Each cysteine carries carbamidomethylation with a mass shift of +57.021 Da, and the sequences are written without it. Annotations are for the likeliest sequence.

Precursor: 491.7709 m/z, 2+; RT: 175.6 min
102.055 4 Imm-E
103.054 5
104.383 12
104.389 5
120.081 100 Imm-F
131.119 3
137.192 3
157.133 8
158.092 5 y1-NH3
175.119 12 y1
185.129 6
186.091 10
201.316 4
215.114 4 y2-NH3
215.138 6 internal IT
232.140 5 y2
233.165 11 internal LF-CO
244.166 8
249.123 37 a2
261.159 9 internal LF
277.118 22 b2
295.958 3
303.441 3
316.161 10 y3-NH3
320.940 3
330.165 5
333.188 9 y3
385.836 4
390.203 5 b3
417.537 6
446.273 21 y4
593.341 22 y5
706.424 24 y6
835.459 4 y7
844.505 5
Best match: FELFITGR, 99%
Modified residues: none | Theoretical neutral mass: 981.5284 Da | Mass error: -1.1 ppm | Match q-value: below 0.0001 | Source protein: Lysine--tRNA ligase (lysS, Q7WK46) | Organism: Bordetella bronchiseptica

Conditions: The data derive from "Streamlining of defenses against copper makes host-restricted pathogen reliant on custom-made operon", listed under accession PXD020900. Derived from Bordetella bronchiseptica. Sample conditions: material: cells; medium: Stainer-Scholte medium. The digesting enzyme was trypsin. Which instrument? Q Exactive.